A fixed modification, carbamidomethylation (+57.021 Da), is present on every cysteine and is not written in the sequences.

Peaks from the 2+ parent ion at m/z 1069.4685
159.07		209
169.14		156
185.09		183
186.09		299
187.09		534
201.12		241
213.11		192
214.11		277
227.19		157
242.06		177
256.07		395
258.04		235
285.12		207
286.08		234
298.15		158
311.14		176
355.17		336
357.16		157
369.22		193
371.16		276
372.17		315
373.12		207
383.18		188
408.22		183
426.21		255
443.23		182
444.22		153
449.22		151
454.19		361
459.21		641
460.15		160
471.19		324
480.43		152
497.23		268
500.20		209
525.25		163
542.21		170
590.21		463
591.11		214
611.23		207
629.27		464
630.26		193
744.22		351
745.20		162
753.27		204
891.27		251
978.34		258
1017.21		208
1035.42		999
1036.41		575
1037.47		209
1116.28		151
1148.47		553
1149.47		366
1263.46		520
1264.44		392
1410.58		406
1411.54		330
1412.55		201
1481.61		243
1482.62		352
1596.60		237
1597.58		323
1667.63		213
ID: GEVNAADAFDIGSFDEEDTK[+8.0142], confident, 99%
Molecular formula: C84[13C]6H132N20[15N]2O38
Calculated mass: 2136.9215 Da
Precursor error: +0.4 ppm
Intensity explained: 60%
Observed mass: 2136.922 Da
What each peak is: a2 = 159.07, b2-H2O = 169.14, b2 = 187.09, y2 = 256.07, a3 = 258.04, b3 = 286.08, y3 = 371.16, a4 = 372.17, b4-NH3 = 383.18, a5 = 443.23, b5-NH3 = 454.19, b5 = 471.19, y4 = 500.20, b6-NH3 = 525.25, b6 = 542.21, y5-H2O = 611.23, y5 = 629.27, y5 isotope = 630.26, y6 = 744.22, y6 isotope = 745.20, y7 = 891.27, y8 = 978.34, y9 = 1035.42, y9 isotope = 1036.41, y10 = 1148.47, y10 isotope = 1149.47, y11 = 1263.46, y11 isotope = 1264.44, y12 = 1410.58, y12 isotope = 1411.54, y13 = 1481.61, y14 = 1596.60, y15 = 1667.63

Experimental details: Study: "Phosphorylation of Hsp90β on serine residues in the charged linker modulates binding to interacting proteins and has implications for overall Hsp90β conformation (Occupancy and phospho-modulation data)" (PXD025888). The origin of the sample is Homo sapiens. The instrument was Orbitrap Fusion. Fragment m/z values are accurate only to about 0.5.